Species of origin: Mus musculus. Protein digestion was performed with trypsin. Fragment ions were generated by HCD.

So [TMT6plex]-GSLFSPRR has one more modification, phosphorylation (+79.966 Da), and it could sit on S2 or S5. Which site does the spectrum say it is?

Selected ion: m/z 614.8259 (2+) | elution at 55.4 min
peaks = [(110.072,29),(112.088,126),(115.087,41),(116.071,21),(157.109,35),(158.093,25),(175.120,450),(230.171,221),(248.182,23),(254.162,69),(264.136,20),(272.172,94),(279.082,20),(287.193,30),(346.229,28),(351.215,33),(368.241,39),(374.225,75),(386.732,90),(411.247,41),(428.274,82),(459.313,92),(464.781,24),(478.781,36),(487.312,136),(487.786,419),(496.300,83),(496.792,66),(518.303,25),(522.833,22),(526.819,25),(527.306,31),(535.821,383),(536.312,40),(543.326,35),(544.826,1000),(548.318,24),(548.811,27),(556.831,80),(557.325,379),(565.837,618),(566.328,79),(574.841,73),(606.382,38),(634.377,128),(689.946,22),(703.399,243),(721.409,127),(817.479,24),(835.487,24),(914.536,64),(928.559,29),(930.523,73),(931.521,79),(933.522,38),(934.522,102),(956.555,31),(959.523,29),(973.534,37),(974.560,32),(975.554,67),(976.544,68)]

S5, not S2, is consistent with b_2 at 374.225, b_3 at 487.312 and b_4 at 634.377. It sits on S5: [TMT6plex]-GSLFS[Phospho]PRR.

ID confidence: confident, 99%
Fragment annotation: immonium R-NH3 (112.088), y_1-H2O (157.109), y_1-NH3 (158.093), y_1 (175.120), intact tag (230.171), b_1 (287.193), a_2 (346.229), b_2 (374.225), y_3-NH3 (411.247), y_3 (428.274), a_3 (459.313), b_7-H3PO4(2+) (478.781), b_3 (487.312), prec-H3PO4(2+) (565.837), a_4 (606.382), b_4 (634.377), b_5-H3PO4 (703.399), b_7-H3PO4 (956.555)